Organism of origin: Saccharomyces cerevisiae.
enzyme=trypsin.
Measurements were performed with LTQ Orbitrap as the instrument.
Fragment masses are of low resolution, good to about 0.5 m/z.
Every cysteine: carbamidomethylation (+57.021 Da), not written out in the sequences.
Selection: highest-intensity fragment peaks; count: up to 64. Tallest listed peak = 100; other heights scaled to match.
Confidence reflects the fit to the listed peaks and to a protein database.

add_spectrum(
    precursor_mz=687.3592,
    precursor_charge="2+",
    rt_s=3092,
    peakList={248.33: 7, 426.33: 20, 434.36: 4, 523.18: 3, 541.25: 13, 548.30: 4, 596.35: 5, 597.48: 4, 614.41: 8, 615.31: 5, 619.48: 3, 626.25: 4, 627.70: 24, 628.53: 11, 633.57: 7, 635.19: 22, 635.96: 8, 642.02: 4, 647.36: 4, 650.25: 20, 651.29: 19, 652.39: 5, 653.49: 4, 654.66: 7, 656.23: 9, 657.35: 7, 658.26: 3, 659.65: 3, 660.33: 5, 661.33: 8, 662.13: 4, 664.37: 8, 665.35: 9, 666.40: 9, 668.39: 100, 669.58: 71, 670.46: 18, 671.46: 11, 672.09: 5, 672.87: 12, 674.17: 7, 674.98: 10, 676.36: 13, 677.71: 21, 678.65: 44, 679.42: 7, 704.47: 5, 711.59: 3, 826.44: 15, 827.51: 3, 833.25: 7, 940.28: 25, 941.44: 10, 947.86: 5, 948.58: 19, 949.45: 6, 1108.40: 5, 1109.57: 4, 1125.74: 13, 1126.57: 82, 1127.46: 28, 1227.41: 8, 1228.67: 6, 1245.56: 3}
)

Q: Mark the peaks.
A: 426.33 y3+ +CLK(+6.02) | 541.25 y4+ +D | 826.44 y7+ +GVE | 940.28 y8+ +N | 1126.57 y10+ +GE | 434.36 b4+ | 548.30 b5+ +N | 704.47 b7+ +GV | 948.58 b9+ +ED | 676.36 a7+ | 678.65 precursor-H2O++ | 827.51 y7+ isotope | 941.44 y8+ isotope | 949.45 b9+ isotope | 1127.46 y10+ isotope

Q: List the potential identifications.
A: LK(+6.02)GENGVEDCLK(+6.02) [0.99]

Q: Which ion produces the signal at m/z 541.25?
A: The ion at m/z 541.25 is y4+, corresponding to the last 4 residues (DCLK), charge 1+.